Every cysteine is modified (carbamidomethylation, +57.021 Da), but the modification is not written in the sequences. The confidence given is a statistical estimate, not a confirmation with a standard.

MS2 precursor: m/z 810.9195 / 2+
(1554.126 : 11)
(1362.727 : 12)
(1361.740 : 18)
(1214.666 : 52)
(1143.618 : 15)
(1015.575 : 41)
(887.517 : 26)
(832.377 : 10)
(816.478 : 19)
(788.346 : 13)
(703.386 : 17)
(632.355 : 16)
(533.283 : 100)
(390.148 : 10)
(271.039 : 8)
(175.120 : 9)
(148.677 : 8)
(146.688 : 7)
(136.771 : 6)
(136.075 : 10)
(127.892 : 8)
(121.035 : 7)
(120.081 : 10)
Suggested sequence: QMFAQQALAVPFNR
Estimated confidence: 0.99
Other possibilities: none in contention
Elemental formula: C73H113N21O19S
Monoisotopic mass: 1619.8242 Da
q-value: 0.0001
Protein: Uncharacterized protein LOC113502796 (LOC113502796, A0A7E5WHY2)
Species: Trichoplusia ni
Neutral mass: 1619.824 Da
Order not fixed by the main ion series: Q1-M2, P11-N13
Fragment assignments:
mz,ion
533.283,y4+
1214.666,y11+
1015.575,y9+
887.517,y8+
816.478,y7+
1361.740,y12+
703.386,y6+
632.355,y5+
1143.618,y10+
788.346,b7-NH3+
390.148,b3-NH3+
120.081,imm F
175.120,y1+

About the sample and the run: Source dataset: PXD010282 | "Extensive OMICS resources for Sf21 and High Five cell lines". The study's record names Spodoptera frugiperda and Trichoplusia ni. Recorded for this sample: strain: High Five; material: cells; extract: tryptic peptides, high pH reversed-phase prefractionated; method: MaxQuant Andromeda peak list, HCD FTMS. Proteins were proteolysed with trypsin. The peak lists were processed by MaxQuant, which moves fragments of known charge to their 1+ m/z.